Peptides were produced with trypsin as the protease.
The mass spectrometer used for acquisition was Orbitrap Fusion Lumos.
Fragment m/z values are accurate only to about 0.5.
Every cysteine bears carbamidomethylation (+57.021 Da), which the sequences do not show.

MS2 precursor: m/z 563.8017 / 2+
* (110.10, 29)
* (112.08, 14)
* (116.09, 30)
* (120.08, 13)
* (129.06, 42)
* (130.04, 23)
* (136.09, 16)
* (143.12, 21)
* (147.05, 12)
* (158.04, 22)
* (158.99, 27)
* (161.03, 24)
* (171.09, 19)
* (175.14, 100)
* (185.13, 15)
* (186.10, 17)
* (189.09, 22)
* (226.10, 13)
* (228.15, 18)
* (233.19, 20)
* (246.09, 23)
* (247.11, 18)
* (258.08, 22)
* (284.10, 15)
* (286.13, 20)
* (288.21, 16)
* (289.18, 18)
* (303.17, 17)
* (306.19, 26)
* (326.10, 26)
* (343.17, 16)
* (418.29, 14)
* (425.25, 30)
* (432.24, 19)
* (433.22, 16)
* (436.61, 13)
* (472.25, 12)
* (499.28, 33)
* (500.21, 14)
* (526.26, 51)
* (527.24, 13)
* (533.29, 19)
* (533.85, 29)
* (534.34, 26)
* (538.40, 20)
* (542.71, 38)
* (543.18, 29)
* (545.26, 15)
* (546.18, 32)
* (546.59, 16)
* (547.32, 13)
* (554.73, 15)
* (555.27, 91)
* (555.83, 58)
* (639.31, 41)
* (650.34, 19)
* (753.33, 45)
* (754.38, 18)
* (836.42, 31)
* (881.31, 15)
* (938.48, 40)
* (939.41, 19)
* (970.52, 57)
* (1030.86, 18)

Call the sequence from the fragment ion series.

Since the precursor at m/z 563.8017 has charge 2+, its neutral mass is 1125.589 Da.

y series from the C-terminal end, starting value H2O + H+ (19.018):
y1 175.14: +156.12 = R
y2 288.21: +113.07 = L/I
y3 425.25: +137.04 = H
y4 526.26: +101.01 = T
y5 639.31: +113.05 = L/I
y6 753.33: +114.02 = N
y8 938.48: +185.15 = a gap that fits A + N, or G + K/Q (order open)
Final y -> MH+: 188.12 = a gap that fits G + M, or S + T (order open)

Reading from the N-terminal end, the b series starts at a proton (1.007):
b2 189.09: +188.08 = a gap that fits G + M, or S + T (order open)
b3 246.09: +57.00 = G

b 246.09 plus y 753.33 differs from the neutral mass plus two protons by 128.18 = K/Q

Sequence with mass gaps: <gap 188.08>G(K/Q)NLTHLR. L stands for leucine or isoleucine, which have the same mass.

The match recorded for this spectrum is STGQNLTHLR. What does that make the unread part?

- ST: calculated 188.080, observed 188.08
Whole peptide: calculated 1125.589 Da, measured 1125.589.

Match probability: 99%
Marked peaks: imm(H) (110.10); y1-NH3+ (158.04); a2+ (161.03); b2-H2O+ (171.09); y1+ (175.14); b2+ (189.09); b3-H2O+ (228.15); b3+ (246.09); y2+ (288.21); y3+ (425.25); y4+ (526.26); y4+ isotope (527.24); parent-H2O++ (554.73); y5+ (639.31); y6+ (753.33); y6+ isotope (754.38); y8+ (938.48); y8+ isotope (939.41)